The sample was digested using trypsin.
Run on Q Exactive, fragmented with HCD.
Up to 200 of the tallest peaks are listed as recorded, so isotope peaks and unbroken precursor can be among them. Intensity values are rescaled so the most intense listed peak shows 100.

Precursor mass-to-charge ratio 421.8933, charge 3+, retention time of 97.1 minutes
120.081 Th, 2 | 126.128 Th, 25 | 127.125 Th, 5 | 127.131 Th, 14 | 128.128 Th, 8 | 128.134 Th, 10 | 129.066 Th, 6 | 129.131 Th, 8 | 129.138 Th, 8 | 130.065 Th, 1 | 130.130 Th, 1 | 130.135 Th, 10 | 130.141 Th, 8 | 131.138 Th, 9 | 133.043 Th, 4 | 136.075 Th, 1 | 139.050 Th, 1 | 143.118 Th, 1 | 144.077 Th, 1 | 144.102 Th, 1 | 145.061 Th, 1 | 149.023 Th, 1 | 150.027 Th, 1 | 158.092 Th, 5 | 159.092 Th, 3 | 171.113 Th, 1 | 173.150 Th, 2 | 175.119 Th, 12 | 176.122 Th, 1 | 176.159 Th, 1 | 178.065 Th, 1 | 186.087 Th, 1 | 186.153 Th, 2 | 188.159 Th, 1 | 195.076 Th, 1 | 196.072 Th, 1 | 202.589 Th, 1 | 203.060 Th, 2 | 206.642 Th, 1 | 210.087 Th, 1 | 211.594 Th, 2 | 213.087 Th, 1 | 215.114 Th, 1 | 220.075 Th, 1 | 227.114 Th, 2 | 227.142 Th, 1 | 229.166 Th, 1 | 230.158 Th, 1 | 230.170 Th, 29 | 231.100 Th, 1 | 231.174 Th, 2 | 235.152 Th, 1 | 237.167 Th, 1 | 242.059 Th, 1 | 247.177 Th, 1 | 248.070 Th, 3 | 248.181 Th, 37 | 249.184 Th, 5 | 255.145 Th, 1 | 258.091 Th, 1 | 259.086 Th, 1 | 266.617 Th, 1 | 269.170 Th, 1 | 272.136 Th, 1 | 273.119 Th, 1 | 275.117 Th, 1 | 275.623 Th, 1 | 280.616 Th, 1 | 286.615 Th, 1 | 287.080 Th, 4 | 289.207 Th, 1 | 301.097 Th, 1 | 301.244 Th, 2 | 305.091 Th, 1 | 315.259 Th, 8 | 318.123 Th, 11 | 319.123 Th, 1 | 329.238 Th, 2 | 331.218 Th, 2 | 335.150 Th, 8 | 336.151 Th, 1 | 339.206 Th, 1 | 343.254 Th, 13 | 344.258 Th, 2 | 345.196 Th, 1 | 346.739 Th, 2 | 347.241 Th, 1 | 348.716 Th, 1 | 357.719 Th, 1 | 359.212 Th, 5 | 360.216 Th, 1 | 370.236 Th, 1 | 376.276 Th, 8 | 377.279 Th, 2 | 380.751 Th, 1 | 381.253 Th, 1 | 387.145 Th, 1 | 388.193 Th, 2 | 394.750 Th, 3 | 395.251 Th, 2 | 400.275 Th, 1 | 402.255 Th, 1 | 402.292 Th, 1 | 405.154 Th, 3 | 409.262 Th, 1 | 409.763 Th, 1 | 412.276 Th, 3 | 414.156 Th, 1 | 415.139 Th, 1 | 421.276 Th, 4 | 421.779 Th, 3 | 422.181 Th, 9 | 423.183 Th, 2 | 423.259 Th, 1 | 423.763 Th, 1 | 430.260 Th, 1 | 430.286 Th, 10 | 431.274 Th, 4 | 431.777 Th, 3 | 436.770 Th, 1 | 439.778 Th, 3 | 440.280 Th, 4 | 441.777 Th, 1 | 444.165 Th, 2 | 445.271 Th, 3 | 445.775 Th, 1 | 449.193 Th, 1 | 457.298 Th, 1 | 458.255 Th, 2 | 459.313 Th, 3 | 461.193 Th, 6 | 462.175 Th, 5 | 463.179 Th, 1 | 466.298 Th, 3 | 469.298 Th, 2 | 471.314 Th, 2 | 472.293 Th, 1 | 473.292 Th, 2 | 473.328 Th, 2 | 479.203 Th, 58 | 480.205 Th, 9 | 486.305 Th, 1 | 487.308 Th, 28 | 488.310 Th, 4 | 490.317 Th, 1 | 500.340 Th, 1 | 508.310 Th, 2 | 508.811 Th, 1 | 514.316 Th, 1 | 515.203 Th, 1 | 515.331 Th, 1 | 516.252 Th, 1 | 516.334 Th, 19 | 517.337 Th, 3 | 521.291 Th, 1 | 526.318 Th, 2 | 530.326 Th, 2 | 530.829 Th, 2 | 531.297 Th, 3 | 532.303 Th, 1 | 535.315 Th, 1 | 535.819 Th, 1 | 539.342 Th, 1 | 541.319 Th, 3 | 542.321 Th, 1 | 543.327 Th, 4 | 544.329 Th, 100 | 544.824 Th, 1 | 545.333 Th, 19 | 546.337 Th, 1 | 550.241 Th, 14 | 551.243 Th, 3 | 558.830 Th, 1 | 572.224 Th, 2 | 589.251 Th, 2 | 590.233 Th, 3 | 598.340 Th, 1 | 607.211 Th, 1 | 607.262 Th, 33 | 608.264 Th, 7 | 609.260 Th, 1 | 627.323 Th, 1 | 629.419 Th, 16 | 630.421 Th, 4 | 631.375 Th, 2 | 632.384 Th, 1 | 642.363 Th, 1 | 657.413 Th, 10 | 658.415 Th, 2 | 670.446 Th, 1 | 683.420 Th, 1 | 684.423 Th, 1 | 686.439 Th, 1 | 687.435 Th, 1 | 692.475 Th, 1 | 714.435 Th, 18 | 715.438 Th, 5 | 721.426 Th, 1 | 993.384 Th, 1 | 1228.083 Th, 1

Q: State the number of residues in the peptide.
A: Number of residues: 11.

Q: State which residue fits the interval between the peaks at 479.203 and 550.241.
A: Gap: 71.038 | Match: alanine (A) | Residue mass: 71.037

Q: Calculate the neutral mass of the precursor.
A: Evaluating 3 × (m/z − 1.00728) gives 1262.658 Da.

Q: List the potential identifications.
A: [TMT6plex]-LSGGLGAGSC[Carbamidomethyl]R (prob. 0.99)

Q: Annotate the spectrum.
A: 126.128 (tag reporter) | 127.125 (tag reporter) | 127.131 (tag reporter) | 128.128 (tag reporter) | 128.134 (tag reporter) | 129.066 (int GA) | 129.131 (tag reporter) | 129.138 (tag reporter) | 130.130 (tag reporter) | 130.135 (tag reporter) | 130.141 (tag reporter) | 131.138 (tag reporter) | 133.043 (C(cam) immonium) | 143.118 (int GL-CO) | 145.061 (int SG) | 158.092 (y1-NH3) | 171.113 (int GL) | 175.119 (y1) | 176.122 (y1+i) | 186.087 (int GAG) | 202.589 (y3-H2O^2) | 211.594 (y3^2) | 220.075 (int SC[Carbamidomethyl]-CO) | 230.170 (intact tag) | 231.100 (y4-H2O^2) | 231.174 (intact tag+i) | 248.070 (int SC[Carbamidomethyl]) | 266.617 (y5-H2O^2) | 273.119 (int GAGS) | 275.623 (y5^2) | 287.080 (int GSC[Carbamidomethyl]-H2O) | 305.091 (int GSC[Carbamidomethyl]) | 315.259 (a1) | 318.123 (y2-NH3) | 319.123 (y2-NH3+i) | 335.150 (y2) | 336.151 (y2+i) | 343.254 (b1) | 344.258 (b1+i) | 402.292 (a2) | 405.154 (y3-NH3) | 412.276 (b2-H2O) | 430.286 (b2) | 459.313 (a3) | 461.193 (y4-H2O) | 462.175 (y4-NH3) | 463.179 (y4-NH3+i) | 469.298 (b3-H2O) | 479.203 (y4) | 480.205 (y4+i) | 487.308 (b3) | 488.310 (b3+i) | 516.334 (a4) | 517.337 (a4+i) | 526.318 (b4-H2O) | 544.329 (b4) | 545.333 (b4+i) | 546.337 (b4+2i) | 550.241 (y5) | 551.243 (y5+i) | 589.251 (y6-H2O) | 590.233 (y6-NH3) | 607.262 (y6) | 608.264 (y6+i) | 629.419 (a5) | 630.421 (a5+i) | 657.413 (b5) | 658.415 (b5+i) | 686.439 (a6) | 714.435 (b6) | 715.438 (b6+i)

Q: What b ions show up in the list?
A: b1, b2, b3, b4, b5 and b6.

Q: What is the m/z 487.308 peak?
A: That peak, m/z 487.308, is b3: the first 3 residues (LSG), charge 1+.

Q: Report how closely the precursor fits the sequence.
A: The theoretical value, m/z 421.8941, yields a relative error of -1.8 ppm.

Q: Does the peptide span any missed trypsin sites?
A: The peptide contains none.